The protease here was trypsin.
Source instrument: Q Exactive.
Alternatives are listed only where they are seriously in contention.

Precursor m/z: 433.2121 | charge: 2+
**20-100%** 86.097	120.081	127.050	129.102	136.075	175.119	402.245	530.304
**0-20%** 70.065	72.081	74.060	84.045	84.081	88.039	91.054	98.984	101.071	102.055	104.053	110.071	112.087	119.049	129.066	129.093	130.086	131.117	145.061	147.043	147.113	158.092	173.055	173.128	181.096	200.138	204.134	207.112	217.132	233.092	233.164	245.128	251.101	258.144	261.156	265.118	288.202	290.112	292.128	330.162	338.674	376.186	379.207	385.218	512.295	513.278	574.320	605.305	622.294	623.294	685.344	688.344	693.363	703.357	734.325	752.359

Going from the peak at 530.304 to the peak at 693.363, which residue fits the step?
The step is 163.059; tyrosine (Y) has residue mass 163.063 and matches it.

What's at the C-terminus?
The residue is arginine (R).

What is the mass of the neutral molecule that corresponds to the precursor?
That works out to 864.410 Da: (m/z − 1.00728) × 2.

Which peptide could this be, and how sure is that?
GDYQNIR, probability 0.98

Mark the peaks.
175.12 → y1
288.20 → y2
402.25 → y3
530.30 → y4
693.36 → y5
173.06 → b2
158.09 → y1-NH3
385.22 → y3-NH3
512.30 → y4-H2O
513.28 → y4-NH3
338.67 → y5-NH3++
145.06 → a2
292.13 → int. YQ
84.05 → imm Q-NH3
86.10 → imm L/I
88.04 → imm D
101.07 → imm Q
112.09 → imm R-NH3
136.08 → imm Y

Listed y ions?
y1, y2, y3, y4 and y5.